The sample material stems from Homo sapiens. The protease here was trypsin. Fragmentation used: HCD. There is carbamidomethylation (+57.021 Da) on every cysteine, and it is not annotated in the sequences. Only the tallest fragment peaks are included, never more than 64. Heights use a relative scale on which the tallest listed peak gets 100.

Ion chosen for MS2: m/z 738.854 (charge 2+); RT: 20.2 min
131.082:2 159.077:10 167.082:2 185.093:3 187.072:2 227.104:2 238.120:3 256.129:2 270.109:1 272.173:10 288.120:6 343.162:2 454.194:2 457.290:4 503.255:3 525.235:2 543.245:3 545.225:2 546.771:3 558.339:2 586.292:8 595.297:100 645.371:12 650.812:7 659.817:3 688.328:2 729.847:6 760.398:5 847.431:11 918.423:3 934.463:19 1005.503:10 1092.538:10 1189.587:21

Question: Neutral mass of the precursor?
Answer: 1475.693 Da, calculated as (m/z − 1.00728) × 2.

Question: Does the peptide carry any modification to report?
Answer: No, nothing to report.

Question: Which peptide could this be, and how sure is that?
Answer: TGEPSASSDSTGKPR (firm)

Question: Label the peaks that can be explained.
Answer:
m/z 595.297: y12^2
m/z 1189.587: y12
m/z 934.463: y9
m/z 645.371: y6
m/z 847.431: y8
m/z 272.173: y2
m/z 1092.538: y11
m/z 159.077: b2
m/z 1005.503: y10
m/z 586.292: y12-H2O^2
m/z 650.812: y13-H2O^2
m/z 288.120: b3
m/z 729.847: precursor-H2O^2
m/z 760.398: y7
m/z 457.290: y4
m/z 238.120: internal PSA-H2O
m/z 503.255: y10^2
m/z 543.245: b6
m/z 546.771: y11^2
m/z 185.093: internal PS
m/z 659.817: y13^2
m/z 227.104: internal EP
m/z 187.072: internal GE
m/z 343.162: internal PSAS
m/z 256.129: internal PSA
m/z 558.339: y5
m/z 525.235: b6-H2O
m/z 454.194: b5-H2O
m/z 167.082: internal PS-H2O
m/z 688.328: y14^2
m/z 131.082: a2
m/z 545.225: internal PSASSD
m/z 270.109: b3-H2O

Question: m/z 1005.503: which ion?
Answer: The ion at m/z 1005.503 is y10, corresponding to the last 10 residues (ASSDSTGKPR), charge 1+.

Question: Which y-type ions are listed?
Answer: y2, y4, y5, y6, y7, y8, y9, y10, y11, y12, y13 and y14.

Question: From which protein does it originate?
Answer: Protocadherin alpha-9 (PCDHA9, Q9Y5H5), residues 786 to 800.

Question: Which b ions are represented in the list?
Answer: b2, b3 and b6.